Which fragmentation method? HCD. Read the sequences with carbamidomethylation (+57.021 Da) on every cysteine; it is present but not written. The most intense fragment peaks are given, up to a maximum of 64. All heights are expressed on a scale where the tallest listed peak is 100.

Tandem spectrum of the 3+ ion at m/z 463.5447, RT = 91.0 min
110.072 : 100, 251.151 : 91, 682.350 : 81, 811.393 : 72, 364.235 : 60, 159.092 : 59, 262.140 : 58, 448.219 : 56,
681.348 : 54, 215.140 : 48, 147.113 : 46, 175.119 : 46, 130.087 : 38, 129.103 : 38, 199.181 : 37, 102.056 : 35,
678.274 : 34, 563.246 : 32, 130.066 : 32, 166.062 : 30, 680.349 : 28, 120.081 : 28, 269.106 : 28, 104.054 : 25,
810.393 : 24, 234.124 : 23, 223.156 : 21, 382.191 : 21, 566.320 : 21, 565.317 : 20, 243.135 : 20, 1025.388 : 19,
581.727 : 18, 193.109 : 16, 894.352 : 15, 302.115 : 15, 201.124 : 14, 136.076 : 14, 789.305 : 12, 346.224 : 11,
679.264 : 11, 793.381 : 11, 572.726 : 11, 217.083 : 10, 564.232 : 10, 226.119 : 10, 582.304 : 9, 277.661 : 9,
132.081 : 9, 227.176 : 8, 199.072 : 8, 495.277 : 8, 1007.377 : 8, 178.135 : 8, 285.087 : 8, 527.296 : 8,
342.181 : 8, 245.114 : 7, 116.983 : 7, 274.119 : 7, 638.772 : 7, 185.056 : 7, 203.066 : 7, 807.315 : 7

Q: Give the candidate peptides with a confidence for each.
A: LLHMSEDDWDK
Conf.: 99%
Could also be: none in contention

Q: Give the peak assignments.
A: 110.072 [imm(H)]; 251.151 [LH internal]; 364.235 [b3+]; 159.092 [imm(W)]; 262.140 [y2+]; 448.219 [y3+]; 147.113 [y1+]; 130.087 [y1-NH3+]; 129.103 [y1-H2O+]; 199.181 [a2+]; 102.056 [imm(E)]; 678.274 [y5+]; 563.246 [y4+]; 269.106 [HM internal]; 104.054 [imm(M)]; 223.156 [LH-CO internal]; 382.191 [LHM internal]; 1025.388 [y8+]; 581.727 [y9++]; 894.352 [y7+]; 302.115 [DW internal]; 789.305 [y6-H2O+]; 346.224 [b3-H2O+]; 572.726 [y9-H2O++]; 217.083 [SE internal]; 582.304 [b5+]; 227.176 [b2+]; 199.072 [SE-H2O internal]; 495.277 [b4+]; 1007.377 [y8-H2O+]; 245.114 [y2-NH3+]; 274.119 [DW-CO internal]; 807.315 [y6+]

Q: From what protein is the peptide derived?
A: (3R)-3-hydroxyacyl-CoA dehydrogenase (HSD17B8, Q92506), residues 112 to 122.

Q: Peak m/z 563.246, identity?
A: At m/z 563.246: y4+, corresponding to the last 4 residues (DWDK), charge 1+.

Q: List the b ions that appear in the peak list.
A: b2, b3, b4 and b5.